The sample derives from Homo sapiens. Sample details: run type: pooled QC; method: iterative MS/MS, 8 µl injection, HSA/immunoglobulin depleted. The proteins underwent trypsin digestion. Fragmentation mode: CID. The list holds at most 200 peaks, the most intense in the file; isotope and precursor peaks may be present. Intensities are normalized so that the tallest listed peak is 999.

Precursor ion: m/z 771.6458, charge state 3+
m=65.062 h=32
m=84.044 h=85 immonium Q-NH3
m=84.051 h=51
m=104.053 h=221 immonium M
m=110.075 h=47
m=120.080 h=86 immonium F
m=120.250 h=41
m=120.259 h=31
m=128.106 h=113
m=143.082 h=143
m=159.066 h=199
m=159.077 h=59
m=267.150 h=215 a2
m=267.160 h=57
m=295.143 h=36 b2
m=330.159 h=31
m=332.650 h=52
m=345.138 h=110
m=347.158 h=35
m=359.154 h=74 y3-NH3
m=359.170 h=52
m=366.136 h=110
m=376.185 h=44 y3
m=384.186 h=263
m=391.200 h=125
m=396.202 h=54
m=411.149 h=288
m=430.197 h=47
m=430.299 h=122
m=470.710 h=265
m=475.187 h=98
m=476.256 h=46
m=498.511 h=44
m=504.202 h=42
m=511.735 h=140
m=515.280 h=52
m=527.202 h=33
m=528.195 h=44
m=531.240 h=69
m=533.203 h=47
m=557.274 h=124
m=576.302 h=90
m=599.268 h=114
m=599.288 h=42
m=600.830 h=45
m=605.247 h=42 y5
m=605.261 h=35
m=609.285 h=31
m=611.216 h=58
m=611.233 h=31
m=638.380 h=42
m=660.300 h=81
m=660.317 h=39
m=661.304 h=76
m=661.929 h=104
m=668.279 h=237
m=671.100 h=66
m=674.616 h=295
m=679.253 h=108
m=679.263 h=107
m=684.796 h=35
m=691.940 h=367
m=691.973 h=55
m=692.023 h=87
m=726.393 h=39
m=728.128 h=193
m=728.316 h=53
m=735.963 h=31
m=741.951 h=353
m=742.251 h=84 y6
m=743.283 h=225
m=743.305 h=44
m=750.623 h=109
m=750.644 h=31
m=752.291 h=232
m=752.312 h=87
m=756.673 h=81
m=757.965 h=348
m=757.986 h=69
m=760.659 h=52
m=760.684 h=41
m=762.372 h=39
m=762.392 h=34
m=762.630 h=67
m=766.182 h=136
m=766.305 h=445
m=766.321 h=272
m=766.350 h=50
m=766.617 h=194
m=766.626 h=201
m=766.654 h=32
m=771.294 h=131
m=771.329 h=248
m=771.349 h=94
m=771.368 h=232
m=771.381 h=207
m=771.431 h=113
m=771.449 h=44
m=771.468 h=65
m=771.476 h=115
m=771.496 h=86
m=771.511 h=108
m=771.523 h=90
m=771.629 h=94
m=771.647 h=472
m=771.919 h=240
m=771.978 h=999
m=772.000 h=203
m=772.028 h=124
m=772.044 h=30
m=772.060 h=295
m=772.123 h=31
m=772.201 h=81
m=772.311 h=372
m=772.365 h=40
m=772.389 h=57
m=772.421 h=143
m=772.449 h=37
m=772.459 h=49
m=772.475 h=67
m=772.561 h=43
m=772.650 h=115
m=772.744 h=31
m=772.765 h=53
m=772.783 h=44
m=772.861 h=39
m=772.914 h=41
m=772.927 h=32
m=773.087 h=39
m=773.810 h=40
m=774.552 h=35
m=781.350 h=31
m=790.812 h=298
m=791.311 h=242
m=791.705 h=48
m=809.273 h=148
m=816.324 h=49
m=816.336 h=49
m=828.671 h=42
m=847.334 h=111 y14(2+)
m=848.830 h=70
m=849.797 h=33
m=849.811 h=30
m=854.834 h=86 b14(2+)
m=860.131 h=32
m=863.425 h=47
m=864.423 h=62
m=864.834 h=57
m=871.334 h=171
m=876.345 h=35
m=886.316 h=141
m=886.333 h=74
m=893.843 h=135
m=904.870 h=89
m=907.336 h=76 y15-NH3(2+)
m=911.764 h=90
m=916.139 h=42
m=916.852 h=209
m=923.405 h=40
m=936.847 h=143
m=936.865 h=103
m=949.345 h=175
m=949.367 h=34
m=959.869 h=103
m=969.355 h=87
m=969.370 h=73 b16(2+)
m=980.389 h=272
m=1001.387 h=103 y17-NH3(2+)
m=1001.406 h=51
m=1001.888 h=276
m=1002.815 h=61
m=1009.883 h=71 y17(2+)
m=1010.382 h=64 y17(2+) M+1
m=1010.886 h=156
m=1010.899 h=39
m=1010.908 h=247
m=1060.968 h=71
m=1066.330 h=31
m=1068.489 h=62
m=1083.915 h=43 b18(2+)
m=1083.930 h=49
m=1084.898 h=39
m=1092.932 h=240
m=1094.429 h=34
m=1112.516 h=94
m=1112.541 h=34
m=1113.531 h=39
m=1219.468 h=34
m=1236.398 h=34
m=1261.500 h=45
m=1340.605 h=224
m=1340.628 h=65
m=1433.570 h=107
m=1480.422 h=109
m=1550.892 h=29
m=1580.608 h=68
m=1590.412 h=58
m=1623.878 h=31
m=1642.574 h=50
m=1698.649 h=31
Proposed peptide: FFTSHNGMQFSTWDNDNDK, carrying a sodium ion in place of a proton (+21.982 Da) at an undetermined site (35%); alternatively another sequence or form (65%)
Measured neutral mass: 2311.916 Da